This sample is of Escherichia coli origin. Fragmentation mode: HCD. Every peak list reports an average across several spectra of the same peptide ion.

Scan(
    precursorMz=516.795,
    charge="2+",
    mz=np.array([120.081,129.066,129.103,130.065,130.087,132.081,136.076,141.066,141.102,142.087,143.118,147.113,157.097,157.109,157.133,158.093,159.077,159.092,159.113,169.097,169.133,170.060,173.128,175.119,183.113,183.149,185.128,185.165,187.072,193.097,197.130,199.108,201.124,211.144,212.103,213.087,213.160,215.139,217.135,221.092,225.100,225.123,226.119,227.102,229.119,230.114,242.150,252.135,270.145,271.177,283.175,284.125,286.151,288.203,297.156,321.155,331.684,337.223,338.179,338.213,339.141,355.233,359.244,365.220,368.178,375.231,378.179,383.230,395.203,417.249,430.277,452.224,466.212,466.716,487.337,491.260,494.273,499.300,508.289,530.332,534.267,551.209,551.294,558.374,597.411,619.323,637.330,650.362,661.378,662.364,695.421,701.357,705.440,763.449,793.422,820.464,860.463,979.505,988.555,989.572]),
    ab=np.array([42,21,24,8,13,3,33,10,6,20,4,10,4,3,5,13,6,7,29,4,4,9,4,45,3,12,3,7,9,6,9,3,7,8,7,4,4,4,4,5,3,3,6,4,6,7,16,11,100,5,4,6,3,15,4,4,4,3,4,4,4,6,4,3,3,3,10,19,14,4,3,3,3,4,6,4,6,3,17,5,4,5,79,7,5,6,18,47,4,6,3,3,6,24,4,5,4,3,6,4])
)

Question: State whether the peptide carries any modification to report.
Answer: Yes. To be listed: formylation on the N-terminus.

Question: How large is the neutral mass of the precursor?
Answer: 1031.575 Da, calculated as (m/z − 1.00728) × 2.

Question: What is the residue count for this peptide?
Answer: Peptide length = 9 residues.

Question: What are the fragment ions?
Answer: 175.12 [y_1 +R]; 338.18 [y_2 +Y]; 395.20 [y_3 +G]; 494.27 [y_4 +V]; 551.29 [y_5 +G]; 650.36 [y_6 +V]; 763.45 [y_7 +L]; 142.09 [b_1 +[Formyl]-L]; 270.15 [b_2 +Q]; 383.23 [b_3 +L]; 157.11 [y_1-18]; 158.09 [y_1-17]; 321.16 [y_2-17]; 378.18 [y_3-17]; 534.27 [y_5-17]; 252.14 [b_2-18]; 365.22 [b_3-18]; 242.15 [a_2]; 355.23 [a_3]; 129.10 [VG-28 internal]; 157.10 [VG internal]; 185.17 [LV-28 internal]; 193.10 [GY-28 internal]; 213.16 [LV internal]; 221.09 [GY internal]; 136.08 [imm(Y)]

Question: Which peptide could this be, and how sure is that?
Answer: [Formyl]-LQLVGVGYR
Reliability: confident, 99%

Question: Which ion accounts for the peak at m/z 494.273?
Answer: That peak, m/z 494.273, is y_4: the last 4 residues (VGYR), charge 1+.